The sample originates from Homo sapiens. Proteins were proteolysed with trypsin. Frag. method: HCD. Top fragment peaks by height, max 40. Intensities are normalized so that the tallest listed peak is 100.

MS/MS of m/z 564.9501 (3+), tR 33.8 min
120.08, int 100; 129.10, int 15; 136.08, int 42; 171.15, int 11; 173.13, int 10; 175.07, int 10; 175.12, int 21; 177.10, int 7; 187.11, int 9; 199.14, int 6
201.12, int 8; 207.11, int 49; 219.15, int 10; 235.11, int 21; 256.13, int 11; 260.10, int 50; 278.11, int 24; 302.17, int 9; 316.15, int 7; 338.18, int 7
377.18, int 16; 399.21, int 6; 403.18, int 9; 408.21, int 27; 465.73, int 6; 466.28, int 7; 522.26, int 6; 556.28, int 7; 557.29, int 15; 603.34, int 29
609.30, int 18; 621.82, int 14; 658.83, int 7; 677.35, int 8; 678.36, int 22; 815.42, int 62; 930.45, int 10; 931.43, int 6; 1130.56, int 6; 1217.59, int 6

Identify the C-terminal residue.
R = arginine.

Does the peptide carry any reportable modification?
Reportable modification: yes; carbamylation on the N-terminus.

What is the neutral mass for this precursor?
The neutral mass is 1691.828 Da, from (m/z − 1.00728) × 3.

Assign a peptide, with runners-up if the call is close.
[+43.0058]-SFVVSSLDPDHKYR (prob. 99%)

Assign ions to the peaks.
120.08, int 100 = F immonium; 129.10, int 15 = unassigned; 136.08, int 42 = Y immonium; 171.15, int 11 = internal VV-CO; 173.13, int 10 = internal SL-CO; 175.07, int 10 = internal SS; 175.12, int 21 = y1; 177.10, int 7 = unassigned; 187.11, int 9 = internal VS; 199.14, int 6 = internal VV
201.12, int 8 = internal SL; 207.11, int 49 = unassigned; 219.15, int 10 = unassigned; 235.11, int 21 = unassigned; 256.13, int 11 = unassigned; 260.10, int 50 = b2-H2O; 278.11, int 24 = b2; 302.17, int 9 = y4^2; 316.15, int 7 = internal SLD; 338.18, int 7 = y2
377.18, int 16 = b3; 399.21, int 6 = y6-H2O^2; 403.18, int 9 = internal SSLD; 408.21, int 27 = y6^2; 465.73, int 6 = y7^2; 466.28, int 7 = y3; 522.26, int 6 = y8^2; 556.28, int 7 = unassigned; 557.29, int 15 = unassigned; 603.34, int 29 = y4
609.30, int 18 = y10^2; 621.82, int 14 = unassigned; 658.83, int 7 = y11^2; 677.35, int 8 = unassigned; 678.36, int 22 = unassigned; 815.42, int 62 = y6; 930.45, int 10 = y7; 931.43, int 6 = unassigned; 1130.56, int 6 = y9; 1217.59, int 6 = y10

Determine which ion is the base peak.
The peak at m/z 120.08 comes from F immonium, that is, the immonium ion of phenylalanine.

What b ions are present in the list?
b2 and b3.

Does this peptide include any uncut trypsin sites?
The enzyme failed to cut after K12, giving a count of 1.